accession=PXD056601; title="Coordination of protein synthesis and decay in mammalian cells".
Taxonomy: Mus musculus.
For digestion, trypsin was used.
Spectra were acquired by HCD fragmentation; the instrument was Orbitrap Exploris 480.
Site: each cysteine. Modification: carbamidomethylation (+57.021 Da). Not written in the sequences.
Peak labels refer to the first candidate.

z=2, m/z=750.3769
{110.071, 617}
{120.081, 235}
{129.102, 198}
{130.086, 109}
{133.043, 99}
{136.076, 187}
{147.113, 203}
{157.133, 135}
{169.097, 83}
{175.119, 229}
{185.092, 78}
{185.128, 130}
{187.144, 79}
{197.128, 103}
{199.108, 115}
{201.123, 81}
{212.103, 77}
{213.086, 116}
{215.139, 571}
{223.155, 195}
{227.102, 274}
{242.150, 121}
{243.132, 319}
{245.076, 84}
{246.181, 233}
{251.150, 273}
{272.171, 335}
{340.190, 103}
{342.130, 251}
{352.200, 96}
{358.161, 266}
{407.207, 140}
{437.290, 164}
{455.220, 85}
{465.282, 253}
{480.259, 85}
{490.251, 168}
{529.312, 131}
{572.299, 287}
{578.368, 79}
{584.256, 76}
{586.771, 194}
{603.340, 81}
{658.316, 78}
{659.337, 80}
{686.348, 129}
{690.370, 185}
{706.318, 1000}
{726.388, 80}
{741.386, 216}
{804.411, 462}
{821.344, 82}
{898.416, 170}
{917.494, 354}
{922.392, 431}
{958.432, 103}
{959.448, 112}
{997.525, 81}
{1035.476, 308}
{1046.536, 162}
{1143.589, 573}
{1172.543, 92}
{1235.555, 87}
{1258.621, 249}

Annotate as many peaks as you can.
  175.119 y1
  407.207 y3
  706.318 y6
  821.344 y7
  922.392 y8
  1035.476 y9
  1172.543 y10
  586.771 y10²⁺
  215.139 b2
  465.282 b4
  578.368 b5
  197.128 b2-H2O
  187.144 a2
  352.200 internal TLH
  110.071 imm(H)

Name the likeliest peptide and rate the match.
ITLHITDPSDMTR
Est. probability: 0.99

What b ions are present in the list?
b2, b4 and b5.

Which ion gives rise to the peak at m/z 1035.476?
The peak at m/z 1035.476 is y9: the last 9 residues (ITDPSDMTR), charge 1+.

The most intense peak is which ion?
For m/z 706.318, the assignment is y6: the last 6 residues (PSDMTR), charge 1+.

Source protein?
Zinc finger protein ZPR1 (Zpr1, Q62384), residues 311 to 323.